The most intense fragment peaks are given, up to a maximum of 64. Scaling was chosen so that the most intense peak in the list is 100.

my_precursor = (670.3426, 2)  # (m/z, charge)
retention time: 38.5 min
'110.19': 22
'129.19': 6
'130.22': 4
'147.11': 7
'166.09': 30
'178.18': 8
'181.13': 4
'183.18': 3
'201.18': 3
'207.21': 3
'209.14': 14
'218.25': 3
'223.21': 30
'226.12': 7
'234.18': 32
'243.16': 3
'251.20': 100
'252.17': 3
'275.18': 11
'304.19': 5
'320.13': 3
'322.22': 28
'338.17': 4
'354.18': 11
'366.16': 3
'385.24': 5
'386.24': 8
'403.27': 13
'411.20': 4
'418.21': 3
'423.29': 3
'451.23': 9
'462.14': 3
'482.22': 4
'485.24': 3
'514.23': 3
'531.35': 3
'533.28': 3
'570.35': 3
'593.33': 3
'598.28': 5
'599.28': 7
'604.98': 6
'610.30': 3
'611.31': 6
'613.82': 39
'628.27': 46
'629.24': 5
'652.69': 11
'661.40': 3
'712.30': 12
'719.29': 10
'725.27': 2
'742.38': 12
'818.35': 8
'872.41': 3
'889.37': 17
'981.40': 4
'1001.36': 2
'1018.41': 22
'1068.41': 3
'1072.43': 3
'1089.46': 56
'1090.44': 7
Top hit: LHAEFNPQQGAK
Estimated probability: 99%
Competing matches: none
Precursor error: +1.9 ppm; Intensity explained: 71%; Bonds covered: 11 of 11; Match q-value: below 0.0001; Precursor neutral mass: 1338.671 Da; Residues the ladder does not order: none
Labelled peaks: [(110.19, "imm(H)"), (129.19, "y1-H2O"), (147.11, "y1"), (201.18, "y2-NH3"), (218.25, "y2"), (223.21, "a2"), (251.20, "b2"), (275.18, "y3"), (304.19, "b3-H2O"), (322.22, "b3"), (385.24, "y4-H2O"), (386.24, "y4-NH3"), (403.27, "y4"), (423.29, "a4"), (451.23, "b4"), (514.23, "y5-NH3"), (531.35, "y5"), (570.35, "a5"), (598.28, "b5"), (610.30, "y6-H2O"), (611.31, "y6-NH3"), (613.82, "y11^2+"), (628.27, "y6"), (629.24, "y6 M+1"), (661.40, "precursor-H2O^2+"), (712.30, "b6"), (725.27, "y7-NH3"), (742.38, "y7"), (872.41, "y8-NH3"), (889.37, "y8"), (1018.41, "y9"), (1072.43, "y10-NH3"), (1089.46, "y10"), (1090.44, "y10 M+1")]

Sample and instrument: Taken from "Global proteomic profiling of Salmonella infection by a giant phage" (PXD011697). In terms of species, the sample is from Salmonella phage SPN3US. Sample details: material: cells; medium: M9CA medium with glucose. Protein cleavage by trypsin. The instrument used was Orbitrap Fusion Lumos. Fragment masses are of low resolution, good to about 0.5 m/z.